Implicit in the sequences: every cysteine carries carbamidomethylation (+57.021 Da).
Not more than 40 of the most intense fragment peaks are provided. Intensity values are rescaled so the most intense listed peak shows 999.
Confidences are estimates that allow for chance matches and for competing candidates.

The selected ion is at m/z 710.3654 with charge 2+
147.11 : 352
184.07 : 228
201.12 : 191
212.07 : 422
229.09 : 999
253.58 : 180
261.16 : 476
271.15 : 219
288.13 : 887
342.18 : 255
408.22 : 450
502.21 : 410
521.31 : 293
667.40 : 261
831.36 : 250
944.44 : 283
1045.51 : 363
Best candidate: NNINDTNIIFNK
Probability: 99%
Chemical formula: C61H98N18O21 | Theoretical neutral mass: 1418.7154 Da | Precursor error: +0.6 ppm | Matched intensity: 50% | Bonds covered: 6 of 11 | Stretches of unproven order: N4-I8
Fragment matches: y(1) = 147.11; y(2) = 261.16; y(3) = 408.22; y(4) = 521.31; b(2) = 229.09; b(3) = 342.18; b(2)-NH3 = 212.07

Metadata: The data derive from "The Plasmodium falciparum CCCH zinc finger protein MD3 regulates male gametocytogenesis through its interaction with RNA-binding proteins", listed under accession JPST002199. Conditions of this sample: organism: Plasmodium falciparum. The peptides result from digestion with trypsin. These are HCD spectra.